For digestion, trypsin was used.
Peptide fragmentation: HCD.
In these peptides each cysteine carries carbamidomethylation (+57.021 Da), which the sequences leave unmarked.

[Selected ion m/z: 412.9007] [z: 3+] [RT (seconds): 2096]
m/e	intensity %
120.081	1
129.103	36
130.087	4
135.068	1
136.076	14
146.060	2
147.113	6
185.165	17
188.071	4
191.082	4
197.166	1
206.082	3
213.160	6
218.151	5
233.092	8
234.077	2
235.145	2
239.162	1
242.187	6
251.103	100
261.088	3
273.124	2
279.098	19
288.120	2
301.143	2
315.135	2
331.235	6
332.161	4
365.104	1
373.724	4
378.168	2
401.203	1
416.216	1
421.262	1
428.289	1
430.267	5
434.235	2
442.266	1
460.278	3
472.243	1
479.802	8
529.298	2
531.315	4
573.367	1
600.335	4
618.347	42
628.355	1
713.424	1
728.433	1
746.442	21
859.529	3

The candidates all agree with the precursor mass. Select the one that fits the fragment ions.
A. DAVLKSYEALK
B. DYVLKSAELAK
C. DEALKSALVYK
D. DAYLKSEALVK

Answer: B
Matches (b and y ions) = 3 for A, 13 for B, 1 for C and 1 for D.

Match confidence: 99%
What each peak is: a2+ (251.103), y6+ (618.347), y1-H2O+ (129.103), y7+ (746.442), b2+ (279.098), internal-VL-CO (185.165), Imm-Y (136.076), y9++ (479.802), y1+ (147.113), y3+ (331.235), internal-VL (213.160), internal-LK (242.187), y2+ (218.151), y8++ (430.267), y5+ (531.315), y1-NH3+ (130.087), y6-H2O+ (600.335), y7++ (373.724), y4+ (460.278), b2-H2O+ (261.088), y8+ (859.529), b3+ (378.168), internal-SAE (288.120), y7-H2O+ (728.433), internal-SAEL (401.203), y4-H2O+ (442.266), internal-VLKS (428.289), y8-H2O++ (421.262), internal-KSAE (416.216)